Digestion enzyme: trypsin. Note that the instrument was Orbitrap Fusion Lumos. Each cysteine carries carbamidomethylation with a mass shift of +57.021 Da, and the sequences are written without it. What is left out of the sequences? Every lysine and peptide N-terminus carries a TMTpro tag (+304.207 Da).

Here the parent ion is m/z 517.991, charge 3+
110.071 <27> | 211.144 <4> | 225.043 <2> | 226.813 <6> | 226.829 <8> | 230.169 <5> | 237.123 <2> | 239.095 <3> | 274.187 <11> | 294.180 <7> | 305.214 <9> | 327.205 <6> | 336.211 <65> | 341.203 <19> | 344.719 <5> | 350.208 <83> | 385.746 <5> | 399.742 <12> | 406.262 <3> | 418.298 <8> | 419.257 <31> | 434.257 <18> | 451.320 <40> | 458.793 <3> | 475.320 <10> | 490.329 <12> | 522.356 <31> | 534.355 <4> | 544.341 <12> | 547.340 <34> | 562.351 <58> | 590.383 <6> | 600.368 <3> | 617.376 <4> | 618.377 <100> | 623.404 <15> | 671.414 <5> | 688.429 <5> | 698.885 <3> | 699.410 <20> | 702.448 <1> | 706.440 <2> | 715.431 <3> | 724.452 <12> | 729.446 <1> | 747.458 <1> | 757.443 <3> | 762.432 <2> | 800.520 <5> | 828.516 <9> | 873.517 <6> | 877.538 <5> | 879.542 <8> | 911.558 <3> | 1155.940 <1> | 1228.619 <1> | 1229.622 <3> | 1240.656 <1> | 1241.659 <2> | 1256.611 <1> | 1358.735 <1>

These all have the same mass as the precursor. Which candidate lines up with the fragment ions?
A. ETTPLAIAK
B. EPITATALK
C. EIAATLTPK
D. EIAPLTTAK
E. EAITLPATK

Option D. b and y ions that find a matching peak: 3 for A, 2 for B, 4 for C, 9 for D and 4 for E.

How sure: 0.99
Annotated peaks:
m/z 305.214: tag ion
m/z 406.262: a1
m/z 434.257: b1
m/z 451.320: y1
m/z 458.793: y6-H2O++
m/z 522.356: y2
m/z 547.340: b2
m/z 590.383: a3
m/z 600.368: b3-H2O
m/z 618.377: b3
m/z 623.404: y3
m/z 706.440: y4-H2O
m/z 715.431: b4
m/z 724.452: y4
m/z 800.520: a5
m/z 828.516: b5
m/z 911.558: b6-H2O